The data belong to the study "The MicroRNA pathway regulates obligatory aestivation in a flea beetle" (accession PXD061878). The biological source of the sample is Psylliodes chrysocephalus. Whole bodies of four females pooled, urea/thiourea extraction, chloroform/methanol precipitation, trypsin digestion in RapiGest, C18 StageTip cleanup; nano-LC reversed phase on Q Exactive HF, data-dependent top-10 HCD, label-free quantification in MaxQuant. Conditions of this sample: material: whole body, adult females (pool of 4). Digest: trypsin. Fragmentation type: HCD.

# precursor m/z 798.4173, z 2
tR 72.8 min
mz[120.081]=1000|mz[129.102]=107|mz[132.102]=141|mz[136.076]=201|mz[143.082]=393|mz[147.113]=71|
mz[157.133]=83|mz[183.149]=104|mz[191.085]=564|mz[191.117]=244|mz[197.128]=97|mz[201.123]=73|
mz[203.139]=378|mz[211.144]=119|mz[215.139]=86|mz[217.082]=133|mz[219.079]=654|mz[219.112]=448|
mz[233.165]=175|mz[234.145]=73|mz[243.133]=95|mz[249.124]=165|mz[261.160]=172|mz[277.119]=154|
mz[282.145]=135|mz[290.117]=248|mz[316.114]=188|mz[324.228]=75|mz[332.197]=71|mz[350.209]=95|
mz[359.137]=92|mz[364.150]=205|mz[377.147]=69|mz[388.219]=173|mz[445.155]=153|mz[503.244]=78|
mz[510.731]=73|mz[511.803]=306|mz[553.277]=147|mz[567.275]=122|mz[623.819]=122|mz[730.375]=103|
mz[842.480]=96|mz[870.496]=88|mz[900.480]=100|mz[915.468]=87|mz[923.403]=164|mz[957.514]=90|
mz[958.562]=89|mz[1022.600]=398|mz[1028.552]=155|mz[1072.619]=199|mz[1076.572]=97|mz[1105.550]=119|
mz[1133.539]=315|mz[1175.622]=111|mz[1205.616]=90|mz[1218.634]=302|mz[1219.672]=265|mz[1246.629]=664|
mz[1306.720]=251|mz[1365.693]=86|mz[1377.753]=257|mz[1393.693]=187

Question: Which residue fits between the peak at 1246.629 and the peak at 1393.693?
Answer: That is a gap of 147.064, so it matches phenylalanine (F) (residue mass 147.068).

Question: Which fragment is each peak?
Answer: imm F 120.081, b11+ 1246.629, b2+ 219.079, a2+ 191.085, int(FA) 219.112, y2+ 203.139, b10+ 1133.539, a11+ 1218.634, y10+ 1219.672, y12+ 1377.753, y11+ 1306.720, b3+ 290.117, int(FA-CO) 191.117, y9+ 1072.619, b12+ 1393.693, int(IF-CO) 233.165, int(IF) 261.160, b8+ 923.403, y1+ 132.102, b10++ 567.275, b11++ 623.819, a10+ 1105.550, int(PI) 211.144, int(PI-CO) 183.149, y3+ 350.209, b4-H2O+ 359.137, y8+ 958.562, a12+ 1365.693, int(PII) 324.228, b9++ 510.731, y3-H2O+ 332.197, b4+ 377.147

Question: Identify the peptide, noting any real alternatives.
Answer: SMASFNERPIIFAL - 99%